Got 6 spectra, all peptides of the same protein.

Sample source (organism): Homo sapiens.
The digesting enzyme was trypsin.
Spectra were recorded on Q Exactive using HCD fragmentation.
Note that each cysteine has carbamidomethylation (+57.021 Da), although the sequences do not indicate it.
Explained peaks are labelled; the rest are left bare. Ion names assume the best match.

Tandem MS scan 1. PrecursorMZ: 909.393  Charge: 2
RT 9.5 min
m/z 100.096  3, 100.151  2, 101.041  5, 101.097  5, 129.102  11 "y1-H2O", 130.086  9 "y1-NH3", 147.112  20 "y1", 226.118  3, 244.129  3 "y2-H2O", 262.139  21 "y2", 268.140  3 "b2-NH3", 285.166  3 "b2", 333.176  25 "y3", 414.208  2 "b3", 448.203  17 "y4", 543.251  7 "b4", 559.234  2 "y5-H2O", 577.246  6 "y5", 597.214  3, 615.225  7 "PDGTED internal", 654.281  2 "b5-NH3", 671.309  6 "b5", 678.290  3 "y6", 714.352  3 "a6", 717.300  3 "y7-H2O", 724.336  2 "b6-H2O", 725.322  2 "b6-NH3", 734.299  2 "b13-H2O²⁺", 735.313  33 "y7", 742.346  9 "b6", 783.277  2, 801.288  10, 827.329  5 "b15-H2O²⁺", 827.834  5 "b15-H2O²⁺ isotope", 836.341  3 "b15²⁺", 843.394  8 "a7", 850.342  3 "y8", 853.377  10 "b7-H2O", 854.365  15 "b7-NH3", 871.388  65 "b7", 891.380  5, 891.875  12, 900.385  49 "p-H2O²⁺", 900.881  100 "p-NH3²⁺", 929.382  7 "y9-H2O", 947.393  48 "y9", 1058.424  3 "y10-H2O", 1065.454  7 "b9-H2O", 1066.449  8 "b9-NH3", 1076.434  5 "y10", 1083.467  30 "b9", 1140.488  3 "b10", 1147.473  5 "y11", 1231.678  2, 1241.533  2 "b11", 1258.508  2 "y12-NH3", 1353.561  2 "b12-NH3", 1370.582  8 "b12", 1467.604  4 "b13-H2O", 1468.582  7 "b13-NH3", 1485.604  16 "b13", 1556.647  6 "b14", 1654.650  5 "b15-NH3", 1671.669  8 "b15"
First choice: QREEQAEPDGTEDADK
Certainty: 99%

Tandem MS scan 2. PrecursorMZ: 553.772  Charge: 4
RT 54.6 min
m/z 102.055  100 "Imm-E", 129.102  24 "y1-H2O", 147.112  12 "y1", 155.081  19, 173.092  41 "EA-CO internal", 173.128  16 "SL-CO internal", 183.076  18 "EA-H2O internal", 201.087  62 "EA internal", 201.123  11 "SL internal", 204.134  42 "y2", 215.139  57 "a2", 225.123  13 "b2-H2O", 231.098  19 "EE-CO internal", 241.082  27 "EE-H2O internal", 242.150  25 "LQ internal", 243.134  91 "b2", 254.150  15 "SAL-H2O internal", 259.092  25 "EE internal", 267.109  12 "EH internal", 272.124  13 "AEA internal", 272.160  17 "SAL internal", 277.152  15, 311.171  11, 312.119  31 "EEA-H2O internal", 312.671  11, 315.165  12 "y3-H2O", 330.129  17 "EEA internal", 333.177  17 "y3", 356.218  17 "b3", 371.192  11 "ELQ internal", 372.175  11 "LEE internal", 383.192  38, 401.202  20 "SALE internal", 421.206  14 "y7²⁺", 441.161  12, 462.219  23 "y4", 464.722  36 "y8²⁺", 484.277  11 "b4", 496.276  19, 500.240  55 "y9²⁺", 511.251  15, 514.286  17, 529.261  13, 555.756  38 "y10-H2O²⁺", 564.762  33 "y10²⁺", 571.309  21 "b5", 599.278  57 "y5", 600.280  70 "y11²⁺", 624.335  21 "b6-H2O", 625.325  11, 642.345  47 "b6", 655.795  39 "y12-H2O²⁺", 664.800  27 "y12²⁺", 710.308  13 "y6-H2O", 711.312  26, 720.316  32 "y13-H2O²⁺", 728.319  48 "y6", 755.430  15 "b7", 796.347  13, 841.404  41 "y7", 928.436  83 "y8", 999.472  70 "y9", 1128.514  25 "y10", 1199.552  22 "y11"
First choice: LELQSALEEAEASLEHEEGK
Certainty: 99%

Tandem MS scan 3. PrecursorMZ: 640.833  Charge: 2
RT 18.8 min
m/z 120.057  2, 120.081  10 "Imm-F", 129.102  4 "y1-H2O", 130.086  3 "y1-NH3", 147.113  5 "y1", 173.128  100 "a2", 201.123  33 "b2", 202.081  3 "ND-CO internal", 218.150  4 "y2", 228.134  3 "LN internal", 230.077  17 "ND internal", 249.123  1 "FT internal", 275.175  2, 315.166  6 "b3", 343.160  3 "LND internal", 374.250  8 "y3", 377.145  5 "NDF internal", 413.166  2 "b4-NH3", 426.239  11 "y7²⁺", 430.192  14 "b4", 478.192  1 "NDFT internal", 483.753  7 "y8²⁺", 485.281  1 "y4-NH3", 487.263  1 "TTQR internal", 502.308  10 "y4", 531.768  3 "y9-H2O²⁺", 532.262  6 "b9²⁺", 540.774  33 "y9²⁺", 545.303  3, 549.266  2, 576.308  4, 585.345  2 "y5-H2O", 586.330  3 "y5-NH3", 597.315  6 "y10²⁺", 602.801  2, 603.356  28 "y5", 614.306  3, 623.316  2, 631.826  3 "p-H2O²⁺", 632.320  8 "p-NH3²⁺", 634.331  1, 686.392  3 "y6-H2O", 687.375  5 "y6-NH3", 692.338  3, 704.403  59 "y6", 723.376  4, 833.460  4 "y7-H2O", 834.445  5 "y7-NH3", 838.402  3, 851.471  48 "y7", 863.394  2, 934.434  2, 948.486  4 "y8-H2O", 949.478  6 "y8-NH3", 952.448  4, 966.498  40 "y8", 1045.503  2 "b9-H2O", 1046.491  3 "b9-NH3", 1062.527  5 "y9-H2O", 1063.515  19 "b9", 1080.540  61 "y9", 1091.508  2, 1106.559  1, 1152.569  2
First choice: SLNDFTTQRAK
Certainty: 99%

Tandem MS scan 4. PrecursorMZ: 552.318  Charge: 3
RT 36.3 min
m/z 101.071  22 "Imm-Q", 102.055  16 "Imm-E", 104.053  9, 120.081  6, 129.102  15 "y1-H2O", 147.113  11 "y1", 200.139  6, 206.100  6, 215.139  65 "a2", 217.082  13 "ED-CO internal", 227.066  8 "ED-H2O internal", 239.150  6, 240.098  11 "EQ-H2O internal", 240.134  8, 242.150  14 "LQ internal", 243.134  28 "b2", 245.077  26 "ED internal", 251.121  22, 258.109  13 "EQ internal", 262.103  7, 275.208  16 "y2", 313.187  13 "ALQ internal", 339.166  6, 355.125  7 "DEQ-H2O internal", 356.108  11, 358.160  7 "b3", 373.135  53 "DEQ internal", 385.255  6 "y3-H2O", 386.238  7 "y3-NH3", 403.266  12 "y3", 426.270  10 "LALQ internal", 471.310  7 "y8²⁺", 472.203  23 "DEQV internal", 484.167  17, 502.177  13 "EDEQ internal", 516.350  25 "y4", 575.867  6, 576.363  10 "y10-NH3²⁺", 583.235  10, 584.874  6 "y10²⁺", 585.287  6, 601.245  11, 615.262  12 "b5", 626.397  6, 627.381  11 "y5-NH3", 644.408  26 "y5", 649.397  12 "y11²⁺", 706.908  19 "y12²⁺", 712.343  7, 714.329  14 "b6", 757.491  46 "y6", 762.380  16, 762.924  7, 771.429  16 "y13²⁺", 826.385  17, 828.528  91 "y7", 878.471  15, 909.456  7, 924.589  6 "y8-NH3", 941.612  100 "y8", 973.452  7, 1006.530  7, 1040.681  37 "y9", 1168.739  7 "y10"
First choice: IEDEQVLALQLQKK
Certainty: 99%

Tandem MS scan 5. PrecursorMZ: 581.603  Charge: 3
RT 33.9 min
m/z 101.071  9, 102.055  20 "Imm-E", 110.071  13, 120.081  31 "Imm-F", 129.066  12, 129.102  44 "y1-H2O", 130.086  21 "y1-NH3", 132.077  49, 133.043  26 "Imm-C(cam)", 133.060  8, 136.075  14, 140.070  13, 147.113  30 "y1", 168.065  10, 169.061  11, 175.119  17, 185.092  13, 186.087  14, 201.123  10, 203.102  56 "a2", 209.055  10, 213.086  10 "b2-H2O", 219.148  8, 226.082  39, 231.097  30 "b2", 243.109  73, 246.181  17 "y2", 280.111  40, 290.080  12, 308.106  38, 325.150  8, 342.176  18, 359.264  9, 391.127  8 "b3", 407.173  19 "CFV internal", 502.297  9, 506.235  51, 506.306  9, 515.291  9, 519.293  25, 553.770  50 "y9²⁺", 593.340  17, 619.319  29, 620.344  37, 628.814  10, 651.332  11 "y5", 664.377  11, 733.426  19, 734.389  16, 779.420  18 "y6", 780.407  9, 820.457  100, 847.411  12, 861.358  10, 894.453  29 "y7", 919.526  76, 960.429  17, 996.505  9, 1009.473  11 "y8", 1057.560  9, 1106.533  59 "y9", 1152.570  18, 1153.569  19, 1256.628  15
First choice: TECFVPDDKEEFVK
Certainty: 99%
Further peaks fit a co-eluting peptide: NQVSLTCLVK (2+, m/z 581.32): 243.109 is b2, 342.176 is b3, 359.264 is y3, 519.293 is y4, 620.344 is y5, 733.426 is y6, 820.457 is y7, 919.526 is y8

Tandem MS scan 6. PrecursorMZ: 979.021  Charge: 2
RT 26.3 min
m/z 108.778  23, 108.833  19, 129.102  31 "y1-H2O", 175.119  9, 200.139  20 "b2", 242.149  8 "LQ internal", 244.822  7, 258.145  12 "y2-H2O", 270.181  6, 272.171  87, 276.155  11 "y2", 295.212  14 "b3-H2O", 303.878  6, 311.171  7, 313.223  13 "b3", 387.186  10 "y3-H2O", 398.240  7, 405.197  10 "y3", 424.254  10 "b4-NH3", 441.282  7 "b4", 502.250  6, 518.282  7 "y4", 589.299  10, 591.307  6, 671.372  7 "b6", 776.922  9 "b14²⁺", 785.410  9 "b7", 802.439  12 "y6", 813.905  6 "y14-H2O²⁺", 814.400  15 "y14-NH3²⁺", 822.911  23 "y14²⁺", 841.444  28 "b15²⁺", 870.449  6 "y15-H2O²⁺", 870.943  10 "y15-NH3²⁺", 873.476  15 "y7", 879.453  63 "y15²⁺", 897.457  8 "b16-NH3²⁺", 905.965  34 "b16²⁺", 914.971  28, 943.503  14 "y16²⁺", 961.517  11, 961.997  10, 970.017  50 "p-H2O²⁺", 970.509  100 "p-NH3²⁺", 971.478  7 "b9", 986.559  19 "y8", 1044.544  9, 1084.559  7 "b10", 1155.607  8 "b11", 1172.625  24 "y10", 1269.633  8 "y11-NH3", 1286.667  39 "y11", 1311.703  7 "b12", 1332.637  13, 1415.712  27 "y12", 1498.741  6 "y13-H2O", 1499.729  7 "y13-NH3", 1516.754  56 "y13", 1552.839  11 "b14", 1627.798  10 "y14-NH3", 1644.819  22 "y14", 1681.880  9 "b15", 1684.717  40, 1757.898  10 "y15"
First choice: AKLQTENGELARQLEEK
Certainty: 99%

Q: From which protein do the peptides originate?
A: Myosin-6 (MYH6, P13533).